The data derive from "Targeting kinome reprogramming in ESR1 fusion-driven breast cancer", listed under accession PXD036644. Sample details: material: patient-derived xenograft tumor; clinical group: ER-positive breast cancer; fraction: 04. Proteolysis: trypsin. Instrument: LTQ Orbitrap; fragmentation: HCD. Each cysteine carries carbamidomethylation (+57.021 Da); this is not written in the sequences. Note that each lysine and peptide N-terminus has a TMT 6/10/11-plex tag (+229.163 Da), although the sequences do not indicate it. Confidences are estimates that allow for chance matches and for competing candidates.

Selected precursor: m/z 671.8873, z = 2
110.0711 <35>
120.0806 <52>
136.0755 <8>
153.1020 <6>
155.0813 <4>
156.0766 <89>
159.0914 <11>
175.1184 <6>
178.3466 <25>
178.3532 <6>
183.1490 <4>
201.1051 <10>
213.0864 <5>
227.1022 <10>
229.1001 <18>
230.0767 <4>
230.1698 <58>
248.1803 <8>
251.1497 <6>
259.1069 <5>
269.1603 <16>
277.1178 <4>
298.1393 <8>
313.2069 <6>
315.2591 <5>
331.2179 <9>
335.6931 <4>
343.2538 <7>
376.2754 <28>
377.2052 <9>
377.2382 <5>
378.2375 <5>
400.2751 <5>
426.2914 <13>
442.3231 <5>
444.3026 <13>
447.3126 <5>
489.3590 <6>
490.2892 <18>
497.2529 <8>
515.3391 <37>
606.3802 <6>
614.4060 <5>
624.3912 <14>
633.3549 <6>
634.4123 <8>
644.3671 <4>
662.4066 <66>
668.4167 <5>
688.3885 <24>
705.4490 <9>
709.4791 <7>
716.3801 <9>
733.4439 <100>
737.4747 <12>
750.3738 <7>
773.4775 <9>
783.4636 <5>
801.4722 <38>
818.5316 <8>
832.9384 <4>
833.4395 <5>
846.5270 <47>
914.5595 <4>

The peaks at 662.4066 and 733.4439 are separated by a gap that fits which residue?
Measured gap 71.0373 versus residue mass 71.0371: a match to alanine (A).

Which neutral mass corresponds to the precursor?
Neutral mass: 1341.760 Da; formula: (m/z − 1.00728) × 2.

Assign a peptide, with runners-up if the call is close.
* TLAFAIPMIH (0.99)

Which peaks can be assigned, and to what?
110.0711 is imm H, 120.0806 is imm F, 156.0766 is y1, 201.1051 is int PM-28, 229.1001 is int PM, 230.1698 is cleaved tag, 251.1497 is y2-18, 269.1603 is y2, 331.2179 is b1, 426.2914 is b2-18, 444.3026 is b2, 497.2529 is y4, 515.3391 is b3, 634.4123 is a4, 662.4066 is b4, 705.4490 is a5, 733.4439 is b5, 818.5316 is a6, 846.5270 is b6